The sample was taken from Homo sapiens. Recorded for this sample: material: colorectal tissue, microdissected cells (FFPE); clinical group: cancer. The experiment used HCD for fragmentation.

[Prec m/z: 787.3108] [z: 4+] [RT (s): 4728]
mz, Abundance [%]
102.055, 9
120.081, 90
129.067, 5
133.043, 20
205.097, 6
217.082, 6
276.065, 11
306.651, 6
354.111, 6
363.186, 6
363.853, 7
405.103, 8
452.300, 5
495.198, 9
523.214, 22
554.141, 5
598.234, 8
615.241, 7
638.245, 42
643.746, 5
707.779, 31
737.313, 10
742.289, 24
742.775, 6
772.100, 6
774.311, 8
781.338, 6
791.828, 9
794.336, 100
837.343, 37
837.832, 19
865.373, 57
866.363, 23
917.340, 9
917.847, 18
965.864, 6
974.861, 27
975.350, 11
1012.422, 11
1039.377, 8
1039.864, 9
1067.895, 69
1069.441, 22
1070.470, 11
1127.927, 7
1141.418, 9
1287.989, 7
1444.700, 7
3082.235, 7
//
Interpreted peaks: 363.186 [y3 +SEK], 523.214 [y4 +C[Carbamidomethyl]], 638.245 [y5 +D], 737.313 [y6 +V], 794.336 [y7 +G], 865.373 [y8 +A], 1012.422 [y9 +F], 1069.441 [y10 +G], 598.234 [b5], 615.241 [b10^2+], 643.746 [b11^2+ +G], 707.779 [b12^2+ +Q], 837.343 [b14^2+ +C[Carbamidomethyl]V], 917.340 [b15^2+ +C[Carbamidomethyl]], 974.861 [b16^2+ +D], 1039.377 [b17^2+ +E], 1067.895 [b18^2+ +G], 1141.418 [b19^2+ +F], 965.864 [b16-H2O^2+], 205.097 [GF internal], 217.082 [SE internal], 276.065 [C[Carbamidomethyl]D internal], 405.103 [C[Carbamidomethyl]DE internal], 102.055 [imm(E)], 120.081 [imm(F)], 133.043 [imm(C(cam))], 917.847 [b15^2+ iso1]
Proposed peptide: AC[Carbamidomethyl]HTQGRC[Carbamidomethyl]EEGQC[Carbamidomethyl]VC[Carbamidomethyl]DEGFAGVDC[Carbamidomethyl]SEK
Conf.: very high, 99%
Formula: C121H188N40O49S5
Calculated monoisotopic mass: 3145.2052 Da
Matched intensity: 76%
Taxon: Homo sapiens
Measured neutral mass: 3145.214 Da
Order not fixed by the main ion series: A1-Q5, G6-E10, C13-V14, S25-K27